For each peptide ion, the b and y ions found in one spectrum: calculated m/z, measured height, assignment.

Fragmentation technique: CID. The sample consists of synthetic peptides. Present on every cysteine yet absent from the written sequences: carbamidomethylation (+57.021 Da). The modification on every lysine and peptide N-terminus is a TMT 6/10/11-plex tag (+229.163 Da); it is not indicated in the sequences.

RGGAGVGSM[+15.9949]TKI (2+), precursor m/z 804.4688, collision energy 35
386.271 (I=35) <b1> | 489.360 (I=30) <y2> | 490.786 (I=10) <y7++> | 571.351 (I=10) <b4> | 590.407 (I=20) <y3>
628.373 (I=10) <b5> | 727.441 (I=45) <b6> | 738.922 (I=100) <b11++> | 784.463 (I=35) <b7> | 871.495 (I=5) <b8>
881.496 (I=15) <y6> | 1018.530 (I=5) <b9> | 1037.586 (I=5) <y8> | 1119.578 (I=5) <b10> | 1165.645 (I=5) <y10>
1222.666 (I=30) <y11>

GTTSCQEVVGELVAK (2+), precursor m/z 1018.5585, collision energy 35
376.276 (I=40) <y1> | 388.239 (I=10) <b2> | 447.313 (I=70) <y2> | 472.803 (I=5) <y7++> | 489.287 (I=14) <b3>
546.381 (I=43) <y3> | 576.319 (I=19) <b4> | 659.465 (I=50) <y4> | 736.350 (I=9) <b5> | 774.419 (I=2) <y12++>
788.508 (I=12) <y5> | 845.529 (I=100) <y6> | 864.408 (I=11) <b6> | 875.466 (I=1) <y14++> | 944.598 (I=55) <y7>
993.451 (I=54) <b7> | 1043.666 (I=27) <y8> | 1092.519 (I=55) <b8> | 1172.709 (I=11) <y9> | 1191.588 (I=49) <b9>
1248.609 (I=11) <b10> | 1300.767 (I=4) <y10> | 1377.652 (I=17) <b11> | 1460.798 (I=5) <y11> | 1490.736 (I=12) <b12>
1547.830 (I=4) <y12> | 1589.804 (I=14) <b13> | 1660.841 (I=5) <b14>

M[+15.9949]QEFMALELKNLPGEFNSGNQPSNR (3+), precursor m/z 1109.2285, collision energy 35
376.194 (I=18) <y3> | 473.247 (I=18) <y4> | 634.307 (I=9) <b3> | 702.319 (I=9) <y13++> | 772.370 (I=9) <y7>
815.882 (I=9) <y15++> | 848.464 (I=18) <b10++> | 859.402 (I=18) <y8> | 905.486 (I=36) <b11++> | 912.416 (I=9) <b5>
962.028 (I=45) <b12++> | 973.445 (I=18) <y9> | 983.453 (I=9) <b6> | 994.511 (I=36) <y16++> | 1039.065 (I=18) <b14++>
1051.053 (I=36) <y17++> | 1096.537 (I=9) <b7> | 1120.513 (I=18) <y10> | 1172.116 (I=9) <y19++> | 1207.635 (I=18) <y20++>
1225.579 (I=9) <b8> | 1306.577 (I=9) <y12> | 1338.663 (I=9) <b9> | 1346.689 (I=18) <y22++> | 1403.630 (I=100) <y13>
1411.211 (I=9) <y23++> | 1427.219 (I=18) <b21++> | 1475.746 (I=36) <b22++> | 1516.714 (I=9) <y14> | 1576.283 (I=18) <b24++>
1630.757 (I=18) <y15>

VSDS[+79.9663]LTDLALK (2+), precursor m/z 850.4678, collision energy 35
329.239 (I=18) <b1> | 376.276 (I=65) <y1> | 394.758 (I=1) <y5++> | 416.271 (I=15) <b2> | 445.281 (I=8) <y6++>
489.360 (I=37) <y2> | 531.298 (I=97) <b3> | 560.397 (I=32) <y3> | 585.323 (I=11) <y8++> | 642.836 (I=7) <y9++>
673.481 (I=100) <y4> | 686.352 (I=15) <y10++> | 698.296 (I=15) <b4> | 788.508 (I=55) <y5> | 811.380 (I=20) <b5>
889.556 (I=34) <y6> | 912.428 (I=7) <b6> | 1002.640 (I=47) <y7> | 1027.455 (I=48) <b7> | 1140.539 (I=15) <b8>
1169.638 (I=40) <y8> | 1211.576 (I=21) <b9> | 1284.665 (I=5) <y9> | 1324.660 (I=14) <b10> | 1371.697 (I=22) <y10>

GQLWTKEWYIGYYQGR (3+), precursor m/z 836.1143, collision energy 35
287.192 (I=6) <b1> | 343.666 (I=14) <y5++> | 360.199 (I=4) <y3> | 372.177 (I=2) <y6++> | 415.250 (I=22) <b2>
523.262 (I=12) <y4> | 528.334 (I=22) <b3> | 586.863 (I=35) <b6++> | 603.291 (I=2) <y9++> | 651.385 (I=100) <b7++>
686.326 (I=20) <y5> | 714.414 (I=18) <b4> | 743.347 (I=67) <y6> | 744.424 (I=94) <b8++> | 815.461 (I=31) <b5>
825.956 (I=37) <b9++> | 846.441 (I=10) <y11++> | 856.431 (I=41) <y7> | 882.498 (I=43) <b10++> | 896.965 (I=33) <y12++>
911.009 (I=59) <b11++> | 990.004 (I=43) <y13++> | 992.540 (I=39) <b12++> | 1019.495 (I=43) <y8> | 1046.546 (I=27) <y14++>
1074.072 (I=16) <b13++> | 1110.576 (I=16) <y15++> | 1138.101 (I=12) <b14++> | 1166.612 (I=45) <b15++> | 1172.719 (I=6) <b6>
1205.574 (I=41) <y9> | 1301.762 (I=4) <b7> | 1334.616 (I=14) <y10>

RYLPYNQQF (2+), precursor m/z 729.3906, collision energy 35
294.145 (I=3) <y2> | 380.239 (I=1) <b4++> | 386.271 (I=8) <b1> | 422.203 (I=1) <y3> | 461.771 (I=3) <b5++>
518.792 (I=12) <b6++> | 536.246 (I=2) <y4> | 549.335 (I=11) <b2> | 582.822 (I=49) <b7++> | 646.851 (I=100) <b8++>
662.419 (I=74) <b3> | 699.310 (I=2) <y5> | 759.471 (I=3) <b4> | 796.362 (I=45) <y6> | 909.446 (I=5) <y7>
922.535 (I=15) <b5> | 1036.578 (I=20) <b6> | 1164.636 (I=22) <b7> | 1292.695 (I=1) <b8>